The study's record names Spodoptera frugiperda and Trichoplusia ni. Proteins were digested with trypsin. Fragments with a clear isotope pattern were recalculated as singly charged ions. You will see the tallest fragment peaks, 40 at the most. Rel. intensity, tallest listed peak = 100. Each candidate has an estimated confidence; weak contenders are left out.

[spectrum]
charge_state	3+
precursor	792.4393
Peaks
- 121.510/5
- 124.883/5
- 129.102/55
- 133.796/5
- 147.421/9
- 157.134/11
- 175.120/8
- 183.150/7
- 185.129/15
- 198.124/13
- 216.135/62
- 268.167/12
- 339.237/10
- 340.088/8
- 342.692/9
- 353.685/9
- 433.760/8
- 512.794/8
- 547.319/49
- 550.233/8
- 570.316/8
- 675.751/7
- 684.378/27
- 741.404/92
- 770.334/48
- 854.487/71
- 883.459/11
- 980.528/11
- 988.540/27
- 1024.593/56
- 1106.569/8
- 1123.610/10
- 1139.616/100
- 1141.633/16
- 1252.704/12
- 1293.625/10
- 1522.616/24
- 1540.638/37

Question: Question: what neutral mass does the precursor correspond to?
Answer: Evaluating 3 × (m/z − 1.00728) gives 2374.296 Da.

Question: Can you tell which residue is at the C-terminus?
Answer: Arginine (R).

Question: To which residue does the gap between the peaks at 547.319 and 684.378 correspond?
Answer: Between the peaks lies a gap of 137.059, matching histidine (H), for which the residue mass is 137.059.

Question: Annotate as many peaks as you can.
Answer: y1 +R at 175.120, y5 at 547.319, y6 +H at 684.378, y6++ at 342.692, y7 +G at 741.404, y8 +L at 854.487, y10 +GL at 1024.593, y10++ at 512.794, y11 +N(+0.98) at 1139.616, y11++ at 570.316, y12 +L at 1252.704, y17++ at 883.459, y19++ +PI at 988.540, b2 +LA at 185.129, b11 at 1123.610, b11-NH3 at 1106.569, a2 at 157.134, SK-H2O internal at 198.124, SK internal at 216.135, PIG internal at 268.167, KPI internal at 339.237

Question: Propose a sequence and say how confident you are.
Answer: LASKPIGVNENLN(+0.98)GLLGHGITTR (99%)

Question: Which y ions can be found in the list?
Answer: y1, y5, y6, y7, y8, y10, y11, y12, y17 and y19.

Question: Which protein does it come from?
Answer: G2/mitotic-specific cyclin-B3 (LOC118273458, A0A2H1W667, Spodoptera frugiperda), residues 6 to 28; number of other genes with the same peptide: 1.